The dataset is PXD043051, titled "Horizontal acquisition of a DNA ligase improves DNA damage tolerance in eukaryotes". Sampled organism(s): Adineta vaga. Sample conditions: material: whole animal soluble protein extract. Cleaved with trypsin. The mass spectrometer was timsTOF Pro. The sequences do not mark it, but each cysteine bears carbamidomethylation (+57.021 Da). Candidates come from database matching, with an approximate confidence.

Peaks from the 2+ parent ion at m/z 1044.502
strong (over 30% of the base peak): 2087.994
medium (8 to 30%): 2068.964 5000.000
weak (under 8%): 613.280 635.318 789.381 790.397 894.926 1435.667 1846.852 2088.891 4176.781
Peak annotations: y5 at 613.280 | y12 at 1435.667 | y15 at 1846.852 | b6 at 790.397 | b5-H2O at 635.318 | prec at 2087.994
Top hit: QIYTFHIIETDNSEYSK (fairly confident, 90%)
Formula: C94H138N22O32
Theoretical neutral mass: 2086.9848 Da
Intensity explained: 72%
Precursor neutral mass: 2086.989 Da
Order not fixed by the main ion series: Q1-I2, Y3-F5, I7-N12, S13-K17